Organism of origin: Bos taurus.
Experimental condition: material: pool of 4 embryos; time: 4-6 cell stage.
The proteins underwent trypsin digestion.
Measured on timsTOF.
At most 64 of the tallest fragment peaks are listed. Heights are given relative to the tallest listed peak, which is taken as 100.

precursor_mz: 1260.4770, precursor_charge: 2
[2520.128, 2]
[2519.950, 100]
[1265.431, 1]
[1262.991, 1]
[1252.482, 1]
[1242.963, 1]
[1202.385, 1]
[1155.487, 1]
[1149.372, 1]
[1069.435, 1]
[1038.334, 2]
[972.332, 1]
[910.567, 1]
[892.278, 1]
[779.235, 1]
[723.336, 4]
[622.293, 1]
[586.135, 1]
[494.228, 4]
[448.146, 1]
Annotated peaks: b4 = 448.146; y4 = 494.228; y5 = 622.293; y6 = 723.336; b8-18 = 892.278; b9 = 1038.334; y9 = 1069.435; b10-17 = 1149.372
Leading candidate: NADM[Oxidation]SEDMQQDAVDC[Carbamidomethyl]ATQAM[Oxidation]EK
Confidence: 0.80
Other possibilities: NADMSEDM[Oxidation]QQDAVDC[Carbamidomethyl]ATQAM[Oxidation]EK (0.10)
The fragments leave the site open.
Measured neutral mass: 2518.939 Da